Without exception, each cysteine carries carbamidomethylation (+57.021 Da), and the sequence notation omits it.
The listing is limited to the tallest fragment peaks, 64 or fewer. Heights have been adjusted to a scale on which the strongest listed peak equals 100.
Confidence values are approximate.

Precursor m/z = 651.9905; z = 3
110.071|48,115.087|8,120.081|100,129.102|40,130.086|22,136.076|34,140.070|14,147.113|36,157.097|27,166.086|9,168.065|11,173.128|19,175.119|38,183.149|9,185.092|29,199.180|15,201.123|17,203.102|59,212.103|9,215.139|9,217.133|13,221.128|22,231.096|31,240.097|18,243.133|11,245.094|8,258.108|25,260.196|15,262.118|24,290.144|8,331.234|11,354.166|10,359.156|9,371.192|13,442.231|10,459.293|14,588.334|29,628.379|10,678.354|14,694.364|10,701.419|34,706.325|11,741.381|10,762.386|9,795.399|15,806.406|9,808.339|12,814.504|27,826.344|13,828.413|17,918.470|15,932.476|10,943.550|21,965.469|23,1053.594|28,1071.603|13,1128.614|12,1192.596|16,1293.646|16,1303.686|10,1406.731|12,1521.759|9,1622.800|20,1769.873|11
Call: SPFTDLTGGIHSHQMLGR
Probability correct: 0.99
Mods: none
Molecular formula: C84H132N26O26S
Intensity explained: 32%
Backbone bonds with an ion: 10 of 17
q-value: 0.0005
Protein match: NADH dehydrogenase [ubiquinone] iron-sulfur protein 5 isoform X1 (LOC118266017, A0A2H1VWD5)
Location: 43-60
Organism: Spodoptera frugiperda
Observed mass: 1952.950 Da
Stretches of unproven order: S1-P2, G8-I10, H13-G17
Ions assigned: 110.071 is Imm-H; 120.081 is Imm-F; 157.097 is a_2; 175.119 is y_1; 185.092 is b_2; 371.192 is y_6(2+); 741.381 is y_6; 828.413 is y_7; 965.469 is y_8; 1192.596 is y_11; 1293.646 is y_12; 1406.731 is y_13; 1521.759 is y_14; 1622.800 is y_15; 1769.873 is y_16

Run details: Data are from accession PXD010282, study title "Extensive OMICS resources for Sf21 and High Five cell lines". Species in the dataset: Spodoptera frugiperda and Trichoplusia ni. Conditions of this sample: strain: Sf21; material: cells; extract: tryptic peptides, high pH reversed-phase prefractionated; method: MaxQuant Andromeda peak list, HCD FTMS. Digestion protease: trypsin. Charge deconvolution was applied to those fragments whose charge was readable.